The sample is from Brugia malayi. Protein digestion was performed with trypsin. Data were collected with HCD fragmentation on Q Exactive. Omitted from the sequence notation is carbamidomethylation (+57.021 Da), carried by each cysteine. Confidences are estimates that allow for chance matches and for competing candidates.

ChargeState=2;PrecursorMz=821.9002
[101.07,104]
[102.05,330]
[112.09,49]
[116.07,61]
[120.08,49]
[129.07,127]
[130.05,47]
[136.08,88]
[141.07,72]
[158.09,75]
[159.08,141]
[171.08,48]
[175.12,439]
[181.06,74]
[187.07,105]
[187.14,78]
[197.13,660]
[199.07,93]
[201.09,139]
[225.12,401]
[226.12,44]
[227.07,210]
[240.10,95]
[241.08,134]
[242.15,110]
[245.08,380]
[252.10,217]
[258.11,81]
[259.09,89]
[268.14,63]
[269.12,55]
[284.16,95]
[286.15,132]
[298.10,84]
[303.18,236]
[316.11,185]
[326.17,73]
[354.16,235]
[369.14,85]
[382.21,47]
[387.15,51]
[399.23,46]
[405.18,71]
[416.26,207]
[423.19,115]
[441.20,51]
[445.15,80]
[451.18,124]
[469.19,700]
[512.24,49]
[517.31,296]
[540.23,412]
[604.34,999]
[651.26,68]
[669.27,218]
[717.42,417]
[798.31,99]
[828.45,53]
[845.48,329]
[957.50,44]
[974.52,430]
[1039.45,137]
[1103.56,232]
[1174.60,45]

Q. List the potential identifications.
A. [Gln->pyro-Glu]-QLEDAEEQISTLQR
Posterior probability: 0.99
Competing matches: n/a

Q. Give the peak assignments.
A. 101.07 immonium Q | 102.05 immonium E | 112.09 immonium R-NH3 | 158.09 y1-NH3 | 159.08 internal DA-CO | 175.12 y1 | 187.07 internal DA | 197.13 a2 | 201.09 internal AE | 225.12 b2 | 227.07 internal ED-H2O | 240.10 internal EQ-H2O | 241.08 internal EE-H2O | 242.15 internal QI | 245.08 internal ED | 258.11 internal EQ | 259.09 internal EE | 286.15 y2-NH3 | 298.10 internal EDA-H2O | 303.18 y2 | 316.11 internal EDA | 326.17 a3 | 354.16 b3 | 369.14 internal EEQ-H2O | 387.15 internal EEQ | 399.23 y3-NH3 | 416.26 y3 | 441.20 a4 | 445.15 internal EDAE | 451.18 b4-H2O | 469.19 b4 | 512.24 a5 | 517.31 y4 | 540.23 b5 | 604.34 y5 | 651.26 b6-H2O | 669.27 b6 | 717.42 y6 | 798.31 b7 | 828.45 y7-NH3 | 845.48 y7 | 957.50 y8-NH3 | 974.52 y8 | 1039.45 b9 | 1103.56 y9 | 1174.60 y10

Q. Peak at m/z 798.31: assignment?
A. For m/z 798.31, the assignment is b7: the first 7 residues (QLEDAEE), charge 1+.